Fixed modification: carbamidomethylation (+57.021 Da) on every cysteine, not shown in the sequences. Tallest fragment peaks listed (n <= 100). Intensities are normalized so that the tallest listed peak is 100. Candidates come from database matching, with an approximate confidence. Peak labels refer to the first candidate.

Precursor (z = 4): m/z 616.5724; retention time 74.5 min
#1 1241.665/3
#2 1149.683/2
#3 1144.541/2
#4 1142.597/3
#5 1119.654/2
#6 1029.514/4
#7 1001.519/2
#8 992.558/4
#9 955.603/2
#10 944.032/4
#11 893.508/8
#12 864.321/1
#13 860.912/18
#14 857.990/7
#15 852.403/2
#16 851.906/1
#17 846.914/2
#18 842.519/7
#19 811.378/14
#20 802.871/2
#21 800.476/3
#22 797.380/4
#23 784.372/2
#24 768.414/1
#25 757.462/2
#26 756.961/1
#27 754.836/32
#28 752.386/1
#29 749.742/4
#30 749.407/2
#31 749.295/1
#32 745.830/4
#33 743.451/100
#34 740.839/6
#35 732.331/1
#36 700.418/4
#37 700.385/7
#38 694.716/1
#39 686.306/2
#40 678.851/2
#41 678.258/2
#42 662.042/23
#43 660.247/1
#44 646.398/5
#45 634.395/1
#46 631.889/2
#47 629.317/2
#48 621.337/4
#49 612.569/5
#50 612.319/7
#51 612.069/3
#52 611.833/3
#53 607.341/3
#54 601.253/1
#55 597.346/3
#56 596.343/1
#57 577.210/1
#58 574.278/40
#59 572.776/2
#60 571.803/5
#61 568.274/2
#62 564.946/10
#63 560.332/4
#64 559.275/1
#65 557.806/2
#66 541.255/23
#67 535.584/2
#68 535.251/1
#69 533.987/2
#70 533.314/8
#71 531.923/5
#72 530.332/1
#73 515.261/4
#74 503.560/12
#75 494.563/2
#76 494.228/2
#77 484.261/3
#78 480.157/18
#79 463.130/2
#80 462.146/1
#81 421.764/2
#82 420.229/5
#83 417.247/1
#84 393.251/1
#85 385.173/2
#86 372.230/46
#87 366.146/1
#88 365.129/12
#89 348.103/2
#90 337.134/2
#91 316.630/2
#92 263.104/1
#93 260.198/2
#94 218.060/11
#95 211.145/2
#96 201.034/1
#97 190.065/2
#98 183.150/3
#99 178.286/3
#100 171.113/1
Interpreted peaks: 743.451 (y6+) | 372.230 (y6++) | 574.278 (b16+++) | 754.836 (b14++) | 662.042 (y18+++) | 541.255 (b15+++) | 480.157 (b4+) | 860.912 (b16++) | 811.378 (b15++) | 365.129 (b3+) | 503.560 (b14+++) | 218.060 (b2+) | 893.508 (y16++) | 533.314 (y4+) | 612.319 (prec-NH3++++) | 700.385 (y19+++) | 842.519 (y7+) | 857.990 (y15++) | 612.569 (prec-NH3++++ isotope) | 646.398 (y5+) | 420.229 (y3+) | 944.032 (y17++) | 700.418 (y12++) | 749.742 (y20+++ isotope) | 745.830 (b14-H2O++) | 992.558 (y18++) | 612.069 (prec-H2O++++) | 484.261 (internal PLLC) | 800.476 (y14++) | 183.150 (internal PL-CO) | 597.346 (internal PLLCL) | 421.764 (y7++) | 190.065 (a2+) | 337.134 (a3+) | 686.306 (b13++) | 211.145 (internal PL) | 955.603 (y8+) | 749.407 (y20+++) | 852.403 (b16-H2O++ isotope) | 260.198 (y2+) | 385.173 (internal DPTA) | 631.889 (y11++) | 678.258 (b6+) | 533.987 (y14+++) | 757.462 (y13++ isotope) | 1149.683 (y10+) | 756.961 (y13++) | 660.247 (b6-H2O+) | 864.321 (b8+) | 601.253 (b11++) | 263.104 (internal FD) | 577.210 (b5+) | 171.113 (internal LG) | 851.906 (b16-H2O++) | 749.295 (b7+) | 462.146 (b4-H2O+) | 768.414 (y21+++)
Top candidate: CGFDPTADSLHLGHLVPLLCLK
ID confidence: confident, 99%
PTMs: only the fixed ones | Molecular formula: C110H175N29O31S2 | Theoretical neutral mass: 2462.2450 Da | Precursor error: +6.3 ppm | Cleavages seen: 20 of 21 | Organism: Escherichia coli | Cleavage: one end was not made by the enzyme

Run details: Organism(s): Escherichia coli. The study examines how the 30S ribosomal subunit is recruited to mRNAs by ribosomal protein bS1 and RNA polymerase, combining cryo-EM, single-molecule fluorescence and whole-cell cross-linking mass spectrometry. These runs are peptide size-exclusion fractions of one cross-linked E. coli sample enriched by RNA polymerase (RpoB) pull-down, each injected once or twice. The sample: fraction: peptide SEC fraction 7. The sample was digested using trypsin. The fragmentation method was HCD, and the measurements were made on Orbitrap Fusion Lumos.